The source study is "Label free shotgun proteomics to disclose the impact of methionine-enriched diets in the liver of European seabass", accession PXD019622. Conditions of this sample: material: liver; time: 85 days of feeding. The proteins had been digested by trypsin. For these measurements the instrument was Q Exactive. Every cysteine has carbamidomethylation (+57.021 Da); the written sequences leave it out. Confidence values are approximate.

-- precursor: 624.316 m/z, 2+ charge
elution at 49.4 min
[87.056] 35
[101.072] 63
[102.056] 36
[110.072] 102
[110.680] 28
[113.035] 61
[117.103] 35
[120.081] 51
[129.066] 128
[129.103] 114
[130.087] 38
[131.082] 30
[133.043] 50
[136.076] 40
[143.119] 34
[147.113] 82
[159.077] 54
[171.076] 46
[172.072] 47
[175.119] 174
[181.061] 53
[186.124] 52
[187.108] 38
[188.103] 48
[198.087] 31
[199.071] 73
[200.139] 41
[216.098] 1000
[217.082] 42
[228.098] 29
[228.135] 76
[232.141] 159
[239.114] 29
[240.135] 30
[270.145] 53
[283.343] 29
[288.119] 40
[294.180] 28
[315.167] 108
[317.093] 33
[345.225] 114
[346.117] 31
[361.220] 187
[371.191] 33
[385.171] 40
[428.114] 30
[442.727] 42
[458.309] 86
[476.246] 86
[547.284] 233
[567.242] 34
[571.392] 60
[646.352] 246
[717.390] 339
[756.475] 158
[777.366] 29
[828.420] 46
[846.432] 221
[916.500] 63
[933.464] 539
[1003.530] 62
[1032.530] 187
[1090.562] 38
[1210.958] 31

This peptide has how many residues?
12 residues.

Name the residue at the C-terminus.
It is arginine (R).

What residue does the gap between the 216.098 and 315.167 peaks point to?
Observed difference: 99.069. Matching residue: valine (V). Residue mass: 99.068.

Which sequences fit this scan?
#1 TNVSEAVAN[Deamidated]SVR	0.99

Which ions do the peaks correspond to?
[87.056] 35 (immonium N)
[101.072] 63 (none)
[102.056] 36 (immonium E)
[110.072] 102 (none)
[110.680] 28 (none)
[113.035] 61 (none)
[117.103] 35 (none)
[120.081] 51 (none)
[129.066] 128 (none)
[129.103] 114 (none)
[130.087] 38 (none)
[131.082] 30 (none)
[133.043] 50 (none)
[136.076] 40 (none)
[143.119] 34 (none)
[147.113] 82 (none)
[159.077] 54 (none)
[171.076] 46 (none)
[172.072] 47 (none)
[175.119] 174 (y1)
[181.061] 53 (none)
[186.124] 52 (none)
[187.108] 38 (int VS)
[188.103] 48 (a2)
[198.087] 31 (b2-H2O)
[199.071] 73 (b2-NH3)
[200.139] 41 (none)
[216.098] 1000 (b2)
[217.082] 42 (int SE)
[228.098] 29 (none)
[228.135] 76 (none)
[232.141] 159 (none)
[239.114] 29 (none)
[240.135] 30 (none)
[270.145] 53 (none)
[283.343] 29 (none)
[288.119] 40 (int SEA)
[294.180] 28 (none)
[315.167] 108 (b3)
[317.093] 33 (none)
[345.225] 114 (none)
[346.117] 31 (none)
[361.220] 187 (y3)
[371.191] 33 (int EAVA)
[385.171] 40 (b4-NH3)
[428.114] 30 (none)
[442.727] 42 (none)
[458.309] 86 (none)
[476.246] 86 (y4)
[547.284] 233 (y5)
[567.242] 34 (none)
[571.392] 60 (none)
[646.352] 246 (y6)
[717.390] 339 (y7)
[756.475] 158 (none)
[777.366] 29 (none)
[828.420] 46 (y8-H2O)
[846.432] 221 (y8)
[916.500] 63 (none)
[933.464] 539 (y9)
[1003.530] 62 (none)
[1032.530] 187 (y10)
[1090.562] 38 (none)
[1210.958] 31 (none)

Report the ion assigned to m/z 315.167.
The peak at m/z 315.167 comes from b3, that is, the first 3 residues (TNV), charge 1+.

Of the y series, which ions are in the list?
y1, y3, y4, y5, y6, y7, y8, y9 and y10.

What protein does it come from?
Triosephosphate isomerase (tpi1b, A0A8C4EEL3), residues 193 to 204.